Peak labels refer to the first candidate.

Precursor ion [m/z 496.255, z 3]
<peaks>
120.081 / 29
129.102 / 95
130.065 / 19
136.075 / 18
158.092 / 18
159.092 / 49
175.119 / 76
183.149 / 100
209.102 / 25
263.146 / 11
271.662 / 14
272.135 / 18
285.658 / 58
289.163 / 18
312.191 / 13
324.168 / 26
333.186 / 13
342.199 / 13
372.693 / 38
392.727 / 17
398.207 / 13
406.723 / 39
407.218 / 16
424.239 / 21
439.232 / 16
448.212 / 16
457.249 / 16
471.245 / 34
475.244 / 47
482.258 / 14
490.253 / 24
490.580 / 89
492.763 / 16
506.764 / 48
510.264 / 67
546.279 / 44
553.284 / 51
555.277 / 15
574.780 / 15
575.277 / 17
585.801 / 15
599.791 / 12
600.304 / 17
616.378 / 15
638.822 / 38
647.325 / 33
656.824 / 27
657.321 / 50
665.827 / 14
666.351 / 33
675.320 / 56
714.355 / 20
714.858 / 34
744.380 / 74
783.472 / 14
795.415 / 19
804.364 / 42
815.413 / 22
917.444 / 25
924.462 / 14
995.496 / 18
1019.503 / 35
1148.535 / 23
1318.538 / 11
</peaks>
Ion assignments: {"175.119": "y1", "289.163": "y2", "475.244": "y3", "546.279": "y4", "675.320": "y5", "804.364": "y6", "917.444": "y7", "665.827": "y10^2", "285.658": "b4^2", "342.199": "b5^2", "406.723": "b6^2", "471.245": "b7^2", "506.764": "b8^2", "599.791": "b9^2", "656.824": "b10^2", "158.092": "y1-NH3", "272.135": "y2-NH3", "657.321": "y5-H2O", "424.239": "b3-NH3", "553.284": "b4-NH3", "795.415": "b6-NH3", "398.207": "b6-NH3^2", "924.462": "b7-NH3", "995.496": "b8-NH3", "490.253": "precursor-H2O^3", "490.580": "precursor-NH3^3", "159.092": "imm(W)"}
What it could be:
1. RRQELEEAWNR (99%)
Molecular formula: C62H99N23O20
Bonds covered: 8 of 10
Precursor neutral mass: 1485.743 Da
Order not shown by the fragments: R2-E4

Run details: Enzymatic digestion was performed using trypsin. Mass spectrometer used: Q Exactive HF.